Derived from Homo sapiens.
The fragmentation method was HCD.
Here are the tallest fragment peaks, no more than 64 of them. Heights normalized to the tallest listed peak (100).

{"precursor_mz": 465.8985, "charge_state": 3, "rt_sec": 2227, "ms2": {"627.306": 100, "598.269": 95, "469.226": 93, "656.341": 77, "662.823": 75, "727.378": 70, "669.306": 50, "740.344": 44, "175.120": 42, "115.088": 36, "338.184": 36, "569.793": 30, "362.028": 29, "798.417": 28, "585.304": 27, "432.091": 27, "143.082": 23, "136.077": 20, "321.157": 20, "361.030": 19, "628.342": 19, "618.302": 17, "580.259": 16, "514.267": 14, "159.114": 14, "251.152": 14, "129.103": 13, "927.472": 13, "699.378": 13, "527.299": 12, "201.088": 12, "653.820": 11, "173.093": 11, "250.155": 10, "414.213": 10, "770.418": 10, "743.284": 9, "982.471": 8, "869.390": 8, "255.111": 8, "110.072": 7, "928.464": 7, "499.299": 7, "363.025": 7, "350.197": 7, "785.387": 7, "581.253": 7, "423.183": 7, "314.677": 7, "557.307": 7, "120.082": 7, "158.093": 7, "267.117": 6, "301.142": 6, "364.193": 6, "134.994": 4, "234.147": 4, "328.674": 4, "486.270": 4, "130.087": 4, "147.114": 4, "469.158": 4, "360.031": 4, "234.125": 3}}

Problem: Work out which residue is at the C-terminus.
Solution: Residue: arginine (R).

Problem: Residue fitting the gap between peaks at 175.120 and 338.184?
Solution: Gap: 163.064 | Match: tyrosine (Y) | Residue mass: 163.063

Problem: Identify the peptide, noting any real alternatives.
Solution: AADRLEAAEMYR (0.99)

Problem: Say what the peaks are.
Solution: a2+ at 115.09; imm Y at 136.08; b2+ at 143.08; y1-NH3+ at 158.09; internal EA-CO at 173.09; y1+ at 175.12; internal EA at 201.09; y2-NH3+ at 321.16; b6++ at 328.67; y2+ at 338.18; b7++ at 364.19; b4+ at 414.21; y3+ at 469.23; a5+ at 499.30; internal DRLE at 514.27; b5+ at 527.30; y9++ at 569.79; y4-H2O+ at 580.26; y4+ at 598.27; y10-H2O++ at 618.30; y10++ at 627.31; a6+ at 628.34; y11-H2O++ at 653.82; b6+ at 656.34; y11++ at 662.82; y5+ at 669.31; b7+ at 727.38; y6+ at 740.34; a8+ at 770.42; b8+ at 798.42; y7+ at 869.39; y8+ at 982.47

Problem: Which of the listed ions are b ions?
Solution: b2, b4, b5, b6, b7 and b8.

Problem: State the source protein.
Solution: Uridine 5'-monophosphate synthase (UMPS, P11172), residues 456 to 467.